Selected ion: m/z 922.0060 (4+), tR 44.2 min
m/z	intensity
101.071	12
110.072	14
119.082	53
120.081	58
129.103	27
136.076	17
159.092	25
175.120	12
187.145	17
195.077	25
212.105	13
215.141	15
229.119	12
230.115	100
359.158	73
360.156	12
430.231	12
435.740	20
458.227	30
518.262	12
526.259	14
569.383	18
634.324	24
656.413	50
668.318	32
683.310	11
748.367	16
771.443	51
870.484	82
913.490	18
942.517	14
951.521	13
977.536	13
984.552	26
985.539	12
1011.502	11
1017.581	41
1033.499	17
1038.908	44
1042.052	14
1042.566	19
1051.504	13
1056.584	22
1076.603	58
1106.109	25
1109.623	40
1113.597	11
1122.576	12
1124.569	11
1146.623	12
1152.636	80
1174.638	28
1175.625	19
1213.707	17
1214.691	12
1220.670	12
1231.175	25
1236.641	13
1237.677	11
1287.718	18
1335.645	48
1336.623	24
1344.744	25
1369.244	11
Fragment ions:
- 175.120: y_1 +R
- 569.383: y_5
- 656.413: y_6 +S
- 771.443: y_7 +D
- 1017.581: y_9 +FV
- 1213.707: y_11 +PV
- 1344.744: y_12 +M
- 977.536: y_18 2+
- 1042.052: y_19 2+ +E
- 1106.109: y_20 2+ +K
- 1174.638: y_21 2+ +H
- 1231.175: y_22 2+ +L
- 1287.718: y_23 2+ +L
- 1369.244: y_24 2+ +Y
- 984.552: y_26 3+ +TL
- 1038.908: y_27 3+ +Y
- 1076.603: y_28 3+ +L
- 1109.623: y_29 3+ +V
- 1152.636: y_30 3+ +E
- 230.115: b_2 +TQ
- 359.158: b_3 +E
- 458.227: b_4 +V
- 1236.641: b_21 2+
- 212.105: b_2-H2O
- 430.231: a_4
- 187.145: int(TL-CO)
- 215.141: int(TL)
- 229.119: int(EV)
- 101.071: Imm-Q
- 110.072: Imm-H
- 120.081: Imm-F
- 136.076: Imm-Y
Interpretation: TQEVLYTLYLLHKEGRLPADMPVFVDSPLAIR, 0.99
Formula: C170H270N42O47S
Share of listed intensity explained: 60%
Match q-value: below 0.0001
Neutral mass: 3683.995 Da

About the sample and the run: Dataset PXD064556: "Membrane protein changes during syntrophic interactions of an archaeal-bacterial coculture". Species in the dataset: Nitratidesulfovibrio vulgaris str. Hildenborough and Methanococcus maripaludis S2. Conditions of this sample: material: whole cells; medium: CCMA medium, anaerobic, 37 °C; time: stationary phase. Digested with trypsin. MS/MS on Orbitrap Exploris 480, fragmentation by HCD.